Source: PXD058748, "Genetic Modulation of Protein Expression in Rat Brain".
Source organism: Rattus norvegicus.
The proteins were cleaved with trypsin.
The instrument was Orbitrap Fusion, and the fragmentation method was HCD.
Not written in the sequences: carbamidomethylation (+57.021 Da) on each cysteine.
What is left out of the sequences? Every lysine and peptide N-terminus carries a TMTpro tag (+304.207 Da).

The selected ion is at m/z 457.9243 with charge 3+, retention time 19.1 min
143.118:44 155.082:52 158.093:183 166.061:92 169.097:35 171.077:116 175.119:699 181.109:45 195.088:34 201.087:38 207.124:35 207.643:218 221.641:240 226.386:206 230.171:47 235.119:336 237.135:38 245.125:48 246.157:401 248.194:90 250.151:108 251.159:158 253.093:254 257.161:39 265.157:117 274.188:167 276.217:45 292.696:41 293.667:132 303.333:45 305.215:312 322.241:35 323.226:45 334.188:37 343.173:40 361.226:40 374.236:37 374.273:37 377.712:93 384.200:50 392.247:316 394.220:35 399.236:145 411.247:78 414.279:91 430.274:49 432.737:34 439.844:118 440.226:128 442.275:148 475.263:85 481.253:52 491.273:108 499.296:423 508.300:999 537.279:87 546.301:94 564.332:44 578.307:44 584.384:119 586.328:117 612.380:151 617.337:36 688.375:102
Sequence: HGIHDPHVR [99%]
Molecular formula: C54[13C]7H95N19[15N]2O15
Theoretical neutral mass: 1370.7492 Da
Intensity explained: 55%
Backbone bonds with an ion: 7 of 8
Neutral mass: 1370.751 Da
Order taken from the database: H4-D5
Peak assignments: y1+ at 175.119 | y2+ at 274.188 | y3+ at 411.247 | y4+ at 508.300 | b1+ at 442.275 | b1++ at 221.641 | b2+ at 499.296 | b2++ at 250.151 | b3+ at 612.380 | b5++ at 432.737 | y1-NH3+ at 158.093 | y2-NH3+ at 257.161 | y3-NH3+ at 394.220 | y4-NH3+ at 491.273 | a1+ at 414.279 | a3+ at 584.384 | PH-CO internal at 207.124 | PH internal at 235.119 | HV internal at 237.135 | HD internal at 253.093 | PHV internal at 334.188 | whole tag at 305.215